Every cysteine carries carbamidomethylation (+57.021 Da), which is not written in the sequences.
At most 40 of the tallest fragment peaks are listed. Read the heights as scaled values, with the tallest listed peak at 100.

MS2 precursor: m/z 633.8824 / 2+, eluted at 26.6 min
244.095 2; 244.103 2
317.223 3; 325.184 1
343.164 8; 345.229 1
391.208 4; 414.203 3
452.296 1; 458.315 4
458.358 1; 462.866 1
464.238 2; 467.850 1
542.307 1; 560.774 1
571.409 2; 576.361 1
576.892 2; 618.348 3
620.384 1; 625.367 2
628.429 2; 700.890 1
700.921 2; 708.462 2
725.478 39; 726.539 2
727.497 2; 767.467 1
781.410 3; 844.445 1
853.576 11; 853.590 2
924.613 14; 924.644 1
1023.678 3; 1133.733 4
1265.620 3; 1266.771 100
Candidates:
1. DQVAKPGAIIVR - strong
Elemental formula: C56H99N17O16
Calculated mass: 1265.7456 Da
Precursor mass error: +3.7 ppm
Backbone bonds with an ion: 7 of 11
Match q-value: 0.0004
Cleavage: one end was not made by the enzyme
Fragment matches: {"244.095": "b(2)", "343.164": "b(3)", "414.203": "b(4)", "542.307": "b(5)", "571.409": "y(5)", "576.361": "y(11)^2", "625.367": "parent-17^2", "628.429": "y(6)", "708.462": "y(7)-17", "725.478": "y(7)", "853.576": "y(8)", "924.613": "y(9)", "1023.678": "y(10)", "1266.771": "parent"}

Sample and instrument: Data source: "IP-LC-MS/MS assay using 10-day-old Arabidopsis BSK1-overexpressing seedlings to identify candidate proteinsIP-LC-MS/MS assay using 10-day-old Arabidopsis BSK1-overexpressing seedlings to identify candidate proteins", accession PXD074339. Sample: Arabidopsis thaliana. The study seeks proteins that interact with the kinase BSK1 in Arabidopsis. Sample conditions: material: seedlings; time: 10 days; extract: anti-GFP immunoprecipitation. Protein digestion was performed with trypsin. The fragmentation method was CID, and the measurements were made on timsTOF Pro.